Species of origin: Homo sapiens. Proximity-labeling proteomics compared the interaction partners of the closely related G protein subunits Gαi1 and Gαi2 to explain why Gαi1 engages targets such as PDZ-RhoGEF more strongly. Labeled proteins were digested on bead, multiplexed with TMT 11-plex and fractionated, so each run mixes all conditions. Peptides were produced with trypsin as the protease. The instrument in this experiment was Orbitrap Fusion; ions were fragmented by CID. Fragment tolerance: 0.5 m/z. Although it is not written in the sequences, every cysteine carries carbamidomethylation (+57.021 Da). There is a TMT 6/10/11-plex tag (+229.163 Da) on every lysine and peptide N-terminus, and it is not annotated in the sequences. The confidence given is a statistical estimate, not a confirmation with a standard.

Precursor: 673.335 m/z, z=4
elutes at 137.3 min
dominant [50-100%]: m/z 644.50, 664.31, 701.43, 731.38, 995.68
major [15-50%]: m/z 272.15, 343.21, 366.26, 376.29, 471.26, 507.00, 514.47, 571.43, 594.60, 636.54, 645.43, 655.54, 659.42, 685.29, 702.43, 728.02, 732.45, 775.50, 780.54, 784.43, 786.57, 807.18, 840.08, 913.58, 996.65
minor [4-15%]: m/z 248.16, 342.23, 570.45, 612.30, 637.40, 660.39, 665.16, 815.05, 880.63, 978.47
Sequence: AEVTAPDVEMSLSSMEVDVQAPR
P(correct): 0.90
Backbone bonds with an ion: 9 of 22 | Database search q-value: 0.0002 | Source protein: Protein AHNAK2 (AHNAK2, Q8IVF2)
Fragment assignments: 272.15 y2, 343.21 y3, 471.26 y4, 570.45 y5, 612.30 b4-H2O, 685.29 y6, 701.43 b5, 702.43 b5 isotope, 728.02 b12-H2O^2, 775.50 y14^2, 780.54 b13^2 or b6-H2O, 784.43 y7, 815.05 b14-H2O^2, 840.08 y15^2, 880.63 b15-H2O^2 or y16-H2O^2, 913.58 b7 or y8, 995.68 y18^2